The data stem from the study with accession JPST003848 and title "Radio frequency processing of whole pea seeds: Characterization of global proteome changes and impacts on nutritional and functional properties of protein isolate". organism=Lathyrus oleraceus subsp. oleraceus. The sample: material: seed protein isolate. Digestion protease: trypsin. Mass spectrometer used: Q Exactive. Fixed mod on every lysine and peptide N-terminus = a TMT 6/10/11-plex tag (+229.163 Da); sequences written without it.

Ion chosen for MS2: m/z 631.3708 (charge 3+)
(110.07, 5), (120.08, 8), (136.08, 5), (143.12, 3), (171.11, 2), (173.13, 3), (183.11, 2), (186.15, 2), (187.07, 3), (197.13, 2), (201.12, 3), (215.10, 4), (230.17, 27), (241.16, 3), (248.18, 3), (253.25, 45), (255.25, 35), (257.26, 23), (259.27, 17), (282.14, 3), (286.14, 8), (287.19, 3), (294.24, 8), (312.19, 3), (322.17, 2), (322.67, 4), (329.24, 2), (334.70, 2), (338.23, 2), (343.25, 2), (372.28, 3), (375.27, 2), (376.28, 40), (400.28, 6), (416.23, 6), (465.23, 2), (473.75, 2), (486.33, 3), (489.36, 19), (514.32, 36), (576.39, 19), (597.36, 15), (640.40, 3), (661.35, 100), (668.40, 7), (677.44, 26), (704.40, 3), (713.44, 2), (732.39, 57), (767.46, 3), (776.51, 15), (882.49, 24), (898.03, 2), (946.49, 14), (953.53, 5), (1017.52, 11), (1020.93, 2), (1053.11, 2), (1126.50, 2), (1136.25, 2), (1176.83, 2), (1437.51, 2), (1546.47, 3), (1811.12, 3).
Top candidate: GINM(ox)AVDAVVTSLK
Estimated probability: 99%
Alternative assignments: none in contention
Matched intensity: 68%
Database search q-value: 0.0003
Observed mass: 1891.091 Da
Stretches of unproven order: V6-D7
Assigned peaks:
(110.07, 5) ?, (120.08, 8) ?, (136.08, 5) ?, (143.12, 3) int(AV-CO), (171.11, 2) int(AV), (173.13, 3) int(VT-CO), (183.11, 2) int(VT-H2O), (186.15, 2) ?, (187.07, 3) int(DA), (197.13, 2) ?, (201.12, 3) int(VT), (215.10, 4) int(VD), (230.17, 27) intact tag, (241.16, 3) ?, (248.18, 3) ?, (253.25, 45) ?, (255.25, 35) ?, (257.26, 23) ?, (259.27, 17) ?, (282.14, 3) ?, (286.14, 8) int(AVD), (287.19, 3) b1, (294.24, 8) ?, (312.19, 3) ?, (322.17, 2) ?, (322.67, 4) ?, (329.24, 2) ?, (334.70, 2) ?, (338.23, 2) ?, (343.25, 2) ?, (372.28, 3) a2, (375.27, 2) ?, (376.28, 40) y1, (400.28, 6) b2, (416.23, 6) ?, (465.23, 2) ?, (473.75, 2) ?, (486.33, 3) a3, (489.36, 19) y2, (514.32, 36) b3, (576.39, 19) y3, (597.36, 15) b4-CH4SO, (640.40, 3) ?, (661.35, 100) b4, (668.40, 7) b5-CH4SO, (677.44, 26) y4, (704.40, 3) a5, (713.44, 2) ?, (732.39, 57) b5, (767.46, 3) b6-CH4SO, (776.51, 15) y5, (882.49, 24) b7-CH4SO, (898.03, 2) ?, (946.49, 14) b7, (953.53, 5) b8-CH4SO, (1017.52, 11) b8, (1020.93, 2) ?, (1053.11, 2) ?, (1126.50, 2) ?, (1136.25, 2) ?, (1176.83, 2) ?, (1437.51, 2) ?, (1546.47, 3) ?, (1811.12, 3) ?.